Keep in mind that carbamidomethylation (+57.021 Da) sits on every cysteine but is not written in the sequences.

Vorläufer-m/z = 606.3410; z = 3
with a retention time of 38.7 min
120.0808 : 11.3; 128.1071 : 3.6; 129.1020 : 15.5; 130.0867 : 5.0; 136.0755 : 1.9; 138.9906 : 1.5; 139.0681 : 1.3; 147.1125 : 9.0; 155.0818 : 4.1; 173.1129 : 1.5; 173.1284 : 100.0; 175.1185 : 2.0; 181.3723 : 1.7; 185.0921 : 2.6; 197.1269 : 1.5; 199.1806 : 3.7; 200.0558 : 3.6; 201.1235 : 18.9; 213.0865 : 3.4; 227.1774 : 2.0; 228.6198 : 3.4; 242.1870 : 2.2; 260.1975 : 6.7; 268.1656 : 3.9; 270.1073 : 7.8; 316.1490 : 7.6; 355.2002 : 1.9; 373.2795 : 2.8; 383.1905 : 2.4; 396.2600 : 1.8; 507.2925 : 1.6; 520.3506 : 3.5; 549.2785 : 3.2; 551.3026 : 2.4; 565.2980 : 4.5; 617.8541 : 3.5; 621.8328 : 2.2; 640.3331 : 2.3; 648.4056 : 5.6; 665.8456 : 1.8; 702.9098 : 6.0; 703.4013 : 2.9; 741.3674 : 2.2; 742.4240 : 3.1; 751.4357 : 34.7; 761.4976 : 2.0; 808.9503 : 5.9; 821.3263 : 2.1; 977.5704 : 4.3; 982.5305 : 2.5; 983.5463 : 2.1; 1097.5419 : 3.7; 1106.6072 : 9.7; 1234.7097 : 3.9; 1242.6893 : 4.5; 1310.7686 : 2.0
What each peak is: imm. F (120.0808), y1-H2O (129.1020), y1-NH3 (130.0867), y1 (147.1125), int(PG) (155.0818), a2 (173.1284), int(DP-CO) (185.0921), int(LI-CO) (199.1806), b2 (201.1235), int(DP) (213.0865), int(LI) (227.1774), y2-H2O (242.1870), y2 (260.1975), int(PGL) (268.1656), int(DPG) (270.1073), b3 (316.1490), y3 (373.2795), int(IDPG) (383.1905), int(PGLK) (396.2600), y4 (520.3506), b6-H2O (565.2980), y10²⁺ (617.8541), b12-H2O²⁺ (640.3331), y5 (648.4056), y12²⁺ (702.9098), y13-H2O²⁺ (742.4240), y13²⁺ (751.4357), y6 (761.4976), y14²⁺ (808.9503), y8 (977.5704), y9 (1106.6072), y10 (1234.7097)
Match: SIDPGLKEDTLQFLIK
Estimated confidence: confident
Elemental formula: C83H137N19O26 | Precursor error: +1.6 ppm | Intensity explained: 84% | Bonds covered: 12 of 15 | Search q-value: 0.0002 | From protein: Condensin complex subunit 1 (NCAPD2, Q15021) | Location: 72-87 | Neutral mass: 1816.001 Da | Order not fixed by the main ion series: S1-I2, G5-L6, D9-T10

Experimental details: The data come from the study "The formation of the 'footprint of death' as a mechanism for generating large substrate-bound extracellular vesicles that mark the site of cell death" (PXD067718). The sample under study is from Homo sapiens. A431 cells treated with ABT-737 plus S63845; FOOD enriched in situ by PBS washes and trypsin/EDTA, lysed; SDS-PAGE, 10 bands per lane, in-gel trypsin digestion; nano-LC C18, Orbitrap Eclipse, positive DDA, HCD. Experimental condition: strain: A431; treatment: BH3-mimetic cocktail (ABT-737 plus S63845); dose: 2.5 µM ABT-737, 0.5 µM S63845. Proteolytic enzyme: trypsin. Spectra were acquired by HCD fragmentation; the instrument was Orbitrap Eclipse.